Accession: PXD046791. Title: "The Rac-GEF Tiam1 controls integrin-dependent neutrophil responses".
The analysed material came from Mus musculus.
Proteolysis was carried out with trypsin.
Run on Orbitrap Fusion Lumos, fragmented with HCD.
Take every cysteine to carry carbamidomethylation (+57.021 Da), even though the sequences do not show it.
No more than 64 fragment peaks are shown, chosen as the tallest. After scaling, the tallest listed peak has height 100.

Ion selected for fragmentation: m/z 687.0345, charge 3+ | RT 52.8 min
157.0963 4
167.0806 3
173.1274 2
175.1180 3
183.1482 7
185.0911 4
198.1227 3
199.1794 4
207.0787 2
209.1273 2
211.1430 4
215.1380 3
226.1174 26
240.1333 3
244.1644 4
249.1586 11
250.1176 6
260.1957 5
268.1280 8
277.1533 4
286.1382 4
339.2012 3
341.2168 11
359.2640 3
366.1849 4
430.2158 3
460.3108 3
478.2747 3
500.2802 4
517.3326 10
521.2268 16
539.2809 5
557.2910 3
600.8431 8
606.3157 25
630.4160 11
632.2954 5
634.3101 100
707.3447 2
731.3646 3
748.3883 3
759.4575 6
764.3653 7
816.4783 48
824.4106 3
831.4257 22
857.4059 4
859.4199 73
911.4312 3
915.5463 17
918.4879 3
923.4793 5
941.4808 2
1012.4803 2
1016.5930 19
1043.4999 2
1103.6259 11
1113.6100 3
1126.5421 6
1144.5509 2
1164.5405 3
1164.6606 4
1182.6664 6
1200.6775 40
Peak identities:
260.20 y(2) +LK
359.26 y(3) +V
460.31 y(4) +T
517.33 y(5) +G
630.42 y(6) +L
759.46 y(7) +E
816.48 y(8) +G
915.55 y(9) +V
1016.59 y(10) +T
1103.63 y(11) +S
1200.68 y(12) +P
600.84 y(12)²⁺
521.23 b(4)
634.31 b(5) +L
731.36 b(6) +P
366.18 b(6)²⁺
859.42 b(7) +Q
430.22 b(7)²⁺
1043.50 b(9) +PS
1144.55 b(10) +T
1182.67 y(12)-H2O
1126.54 b(10)-H2O
606.32 a(5)
831.43 a(7)
157.10 int. VG
167.08 int. PS-H2O
183.15 int. LP-CO
185.09 int. PS
198.12 int. PQ-CO
211.14 int. LP
226.12 int. PQ
268.13 int. PST-H2O
286.14 int. PST
339.20 int. LPQ
Putative IDs:
1) RFCGLPQPSTVGELGTVLK [almost certain]
Chemical formula: C91H151N25O27S; Theoretical neutral mass: 2058.0932 Da; Bonds covered: 14 of 18; Protein match: Myeloperoxidase (Mpo, P11247); Measured neutral mass: 2058.082 Da; Order taken from the database: R1-G4, L18-K19